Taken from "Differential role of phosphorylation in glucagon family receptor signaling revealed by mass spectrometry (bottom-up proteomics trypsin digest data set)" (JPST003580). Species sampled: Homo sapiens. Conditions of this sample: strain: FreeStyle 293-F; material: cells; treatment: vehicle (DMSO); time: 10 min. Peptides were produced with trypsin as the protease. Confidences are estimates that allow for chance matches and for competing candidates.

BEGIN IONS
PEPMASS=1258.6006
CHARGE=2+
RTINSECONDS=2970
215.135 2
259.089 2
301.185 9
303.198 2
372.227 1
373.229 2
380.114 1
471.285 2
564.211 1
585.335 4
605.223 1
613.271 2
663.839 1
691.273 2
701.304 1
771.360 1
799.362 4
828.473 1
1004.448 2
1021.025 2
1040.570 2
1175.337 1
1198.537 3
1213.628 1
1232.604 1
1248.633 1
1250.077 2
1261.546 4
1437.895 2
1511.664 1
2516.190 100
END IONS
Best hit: EEMSQLTGQNSGDVNVEINVAPGK [90%]
Modified residues: none | Chemical formula: C103H170N30O41S | Theoretical neutral mass: 2515.1860 Da | Error: +0.2 ppm | Explained intensity: 78% | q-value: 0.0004 | Source protein: Keratin, type I cytoskeletal 9 (KRT9, P35527) | Protein positions: 294-317 | Organism: Homo sapiens | Neutral mass: 2515.187 Da
Peaks accounted for: [(2516.19, "parent"), (301.19, "y3"), (585.34, "y6"), (471.29, "y5"), (1004.45, "b9"), (1040.57, "y10"), (1250.08, "parent-NH3++"), (259.09, "b2"), (372.23, "y4"), (605.22, "b5")]